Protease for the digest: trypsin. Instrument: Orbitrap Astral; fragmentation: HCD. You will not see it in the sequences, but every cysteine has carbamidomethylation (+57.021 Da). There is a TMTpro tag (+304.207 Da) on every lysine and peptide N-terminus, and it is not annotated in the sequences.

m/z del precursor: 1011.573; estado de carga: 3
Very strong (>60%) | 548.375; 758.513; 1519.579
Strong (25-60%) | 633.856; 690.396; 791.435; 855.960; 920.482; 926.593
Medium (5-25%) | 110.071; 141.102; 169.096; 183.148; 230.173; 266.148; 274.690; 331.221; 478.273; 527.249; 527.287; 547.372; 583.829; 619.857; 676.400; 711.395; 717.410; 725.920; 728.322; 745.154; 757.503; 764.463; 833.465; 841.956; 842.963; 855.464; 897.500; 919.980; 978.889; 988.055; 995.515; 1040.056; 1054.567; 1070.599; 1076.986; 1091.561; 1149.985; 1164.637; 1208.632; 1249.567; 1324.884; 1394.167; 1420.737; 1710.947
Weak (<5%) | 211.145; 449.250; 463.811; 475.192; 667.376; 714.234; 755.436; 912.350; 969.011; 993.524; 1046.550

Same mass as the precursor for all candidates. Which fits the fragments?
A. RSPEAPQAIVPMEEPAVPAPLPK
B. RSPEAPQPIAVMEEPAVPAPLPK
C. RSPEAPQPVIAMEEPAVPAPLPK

C (RSPEAPQPVIAMEEPAVPAPLPK).

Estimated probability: 99%
Annotation: {"int AP-CO": 141.102, "int AP": 169.096, "int PL-CO": 183.148, "int PL": 211.145, "int PAP": 266.148, "y2^2": 274.690, "y6^2": 463.811, "b7-NH3^2": 527.287, "y2": 548.375, "b9^2": 633.856, "b10^2": 690.396, "b11-NH3^2": 717.410, "b11^2": 725.920, "y4": 758.513, "b12^2": 791.435, "b13^2": 855.960, "b14^2": 920.482, "y6": 926.593, "b15^2": 969.011, "b16-H2O^2": 995.515, "b7": 1070.599, "b13": 1710.947}